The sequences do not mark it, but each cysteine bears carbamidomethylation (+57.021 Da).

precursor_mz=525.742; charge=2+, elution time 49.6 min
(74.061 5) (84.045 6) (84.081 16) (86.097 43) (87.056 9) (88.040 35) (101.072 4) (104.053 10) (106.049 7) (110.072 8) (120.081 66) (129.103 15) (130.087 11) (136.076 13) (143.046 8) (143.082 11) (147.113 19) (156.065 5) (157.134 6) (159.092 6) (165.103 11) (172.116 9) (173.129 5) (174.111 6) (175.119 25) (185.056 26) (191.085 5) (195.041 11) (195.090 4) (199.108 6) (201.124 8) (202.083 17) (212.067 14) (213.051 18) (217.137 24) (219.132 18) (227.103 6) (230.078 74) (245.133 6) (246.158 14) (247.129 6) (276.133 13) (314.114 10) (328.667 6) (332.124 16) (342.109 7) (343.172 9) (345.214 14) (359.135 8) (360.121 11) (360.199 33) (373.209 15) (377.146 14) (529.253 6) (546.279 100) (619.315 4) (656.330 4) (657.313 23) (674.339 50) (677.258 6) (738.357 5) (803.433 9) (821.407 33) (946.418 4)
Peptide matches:
  DNFQWNAR | 99%
Modifications: none
Formula: C46H63N15O14
Theoretical neutral mass: 1049.4679 Da
Bonds covered: 6 of 7
Protein match: Putative TonB dependent receptor (PBR_1295, D8DTP4)
Protein positions: 701-708
Neutral mass: 1049.469 Da
Residues the ladder does not order: D1-N2
Assignments:
Imm-Q-NH3: 84.045
Imm-N: 87.056
a1: 88.040
Imm-Q: 101.072
Imm-F: 120.081
Imm-W: 159.092
y1: 175.119
a2: 202.083
b2-H2O: 212.067
b2-NH3: 213.051
b2: 230.078
y2: 246.158
int FQ: 276.133
y3-NH3: 343.172
b3-H2O: 359.135
b3-NH3: 360.121
y3: 360.199
b3: 377.146
y4-NH3: 529.253
y4: 546.279
y5-NH3: 657.313
y5: 674.339
y6: 821.407

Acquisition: The sample originates from Segatella baroniae B14. Conditions of this sample: strain: B14; material: cells; medium: M2-B. Cleaved with trypsin. Acquisition: HCD on Q Exactive HF.